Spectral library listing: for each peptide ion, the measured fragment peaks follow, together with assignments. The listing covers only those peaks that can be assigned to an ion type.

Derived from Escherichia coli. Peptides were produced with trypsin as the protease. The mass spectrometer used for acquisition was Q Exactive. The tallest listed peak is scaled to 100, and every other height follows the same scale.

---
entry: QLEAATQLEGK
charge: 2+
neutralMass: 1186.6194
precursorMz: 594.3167
MZ: [84.045,84.081,86.097,101.071,102.055,129.102,130.086,147.113,155.082,173.092,186.123,201.087,204.134,214.155,224.139,225.123,230.113,242.149,301.153,315.165,333.176,353.182,354.164,371.191,424.217,425.203,446.261,557.292,596.306,675.370,724.359,746.408,817.440,928.472,946.485]
abundance: [61,31,46,26,100,40,9,21,6,6,20,21,84,88,40,59,21,25,6,24,31,7,56,6,8,29,25,8,8,34,7,37,48,8,35]
ion: ["immonium E-18","immonium K-17","immonium L/I","a(1)","immonium E","y(1)-18","y(1)-17","y(1)","int AT-18","int AT","y(2)-18","int EA","y(2)","a(2)","b(2)-18","b(2)-17","int TQ","b(2)","int ATQ","y(3)-18","y(3)","b(3)-18","b(3)-17","b(3)","b(4)-18","b(4)-17","y(4)","y(5)-17","b(6)-18","y(6)","b(7)-18","y(7)","y(8)","y(9)-18","y(9)"]
Confidence in the match: near certain

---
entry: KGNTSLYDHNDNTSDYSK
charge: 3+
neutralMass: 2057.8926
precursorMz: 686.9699
MZ: [147.113,168.114,169.097,172.071,186.124,199.107,216.098,216.134,217.119,225.098,234.145,251.104,253.094,279.098,283.140,300.166,304.115,344.120,367.133,379.198,383.202,384.190,397.208,416.157,418.157,512.236,590.748,599.269,601.328,623.283,700.317,764.390,814.356,831.859,862.400,879.420,911.384,912.367,928.396,929.383,1016.474,1026.404,1043.428,1180.490,1295.527]
abundance: [80,5,12,3,13,4,15,23,3,5,100,9,14,10,17,10,4,3,6,4,7,4,76,4,4,18,6,18,15,5,18,9,60,4,6,82,5,4,6,55,12,7,52,5,5]
ion: ["y(1)","b(2)-18","b(2)-17","int GN","b(2)","y(3)(2+)","int NT","y(2)-18","y(2)-17","int DH-28","y(2)","int YS","int DH","int YD","b(3)-17","b(3)","int TSD","int NDN","int DHN","y(3)-18","b(4)-18","b(4)-17","y(3)","int YDH","int DNTS","y(4)","y(10)(2+)","y(5)","b(6)","b(11)(2+)","y(6)","b(7)","y(7)","b(15)(2+)","b(8)-17","b(8)","y(8)-18","y(8)-17","y(16)-18(2+)","y(8)","b(9)","y(9)-17","y(9)","y(10)","y(11)"]
Confidence in the match: near certain

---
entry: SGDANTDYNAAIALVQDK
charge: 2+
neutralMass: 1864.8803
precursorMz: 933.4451
MZ: [129.102,130.087,145.060,147.113,159.076,187.072,216.097,244.092,262.138,331.125,372.189,373.171,390.199,428.137,445.171,489.264,602.352,673.390,786.471,857.507,928.542,1042.592,1205.646,1320.676,1421.733,1535.768]
abundance: [14,15,19,20,99,15,43,12,34,23,42,42,83,17,13,78,52,100,47,60,61,59,20,22,48,24]
ion: ["y(1)-18","y(1)-17","b(2)","y(1)","int DA-28","int DA","int NT","int QD","y(2)","b(4)","y(3)-18","y(3)-17","y(3)","b(5)-17","b(5)","y(4)","y(5)","y(6)","y(7)","y(8)","y(9)","y(10)","y(11)","y(12)","y(13)","y(14)"]
Confidence in the match: near certain

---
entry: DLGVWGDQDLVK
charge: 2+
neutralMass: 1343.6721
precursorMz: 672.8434
MZ: [101.071,129.102,130.086,147.113,159.091,201.123,229.118,246.181,286.139,357.176,357.215,359.266,385.207,602.350,774.391,960.478]
abundance: [25,89,19,29,27,81,62,13,100,5,14,5,13,7,27,45]
ion: ["immonium Q","y(1)-18","y(1)-17","y(1)","immonium W","a(2)","b(2)","y(2)","b(3)","int QDL","a(4)","y(3)","b(4)","y(5)","y(7)","y(8)"]
Confidence in the match: near certain